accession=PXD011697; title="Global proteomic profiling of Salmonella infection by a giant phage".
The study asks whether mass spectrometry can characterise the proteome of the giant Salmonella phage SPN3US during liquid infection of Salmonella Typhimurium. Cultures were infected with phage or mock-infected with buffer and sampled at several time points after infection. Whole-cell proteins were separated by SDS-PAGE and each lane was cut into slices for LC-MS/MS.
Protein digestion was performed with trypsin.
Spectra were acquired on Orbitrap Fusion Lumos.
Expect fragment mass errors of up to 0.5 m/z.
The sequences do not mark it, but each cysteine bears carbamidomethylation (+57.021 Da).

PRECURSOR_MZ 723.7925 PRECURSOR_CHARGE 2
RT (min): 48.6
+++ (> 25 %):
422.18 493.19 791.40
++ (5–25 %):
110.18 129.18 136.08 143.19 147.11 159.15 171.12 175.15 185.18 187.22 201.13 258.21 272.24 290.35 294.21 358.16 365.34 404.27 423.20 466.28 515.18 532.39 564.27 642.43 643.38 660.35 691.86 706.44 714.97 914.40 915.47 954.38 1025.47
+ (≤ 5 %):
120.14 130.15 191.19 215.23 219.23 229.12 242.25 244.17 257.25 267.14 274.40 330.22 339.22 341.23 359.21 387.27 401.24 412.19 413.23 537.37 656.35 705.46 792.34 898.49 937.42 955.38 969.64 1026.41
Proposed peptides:
1. [-17.0265]-QYM[+15.9949]AYMQQNDR [99%]
Mods: cyclisation to pyroglutamate on the N-terminus and oxidation on M3; Molecular formula: C60H87N17O21S2; Calculated mass: 1445.5704 Da; Precursor error: +0.0 ppm; Explained intensity: 62%; Bonds covered: 7 of 10; Measured neutral mass: 1445.570 Da
Fragment assignments:
ion	m/z
y1 +R	175.15
y3 +ND	404.27
y4 +Q	532.39
y5 +Q	660.35
y6 +M	791.40
y7 +Y	954.38
y8 +A	1025.47
b3 +[-17.0265]-QYM[+15.9949]	422.18
b4 +A	493.19
b5 +Y	656.35
b7 +MQ	915.47
y2-H2O	272.24
y4-NH3	515.18
y5-H2O	642.43
y5-NH3	643.38
y7-NH3	937.42
b2-H2O	257.25
b2-NH3	258.21
prec-H2O++	714.97
Imm-Y	136.08
b3 M+1	423.20
y6 M+1	792.34
y7 M+1	955.38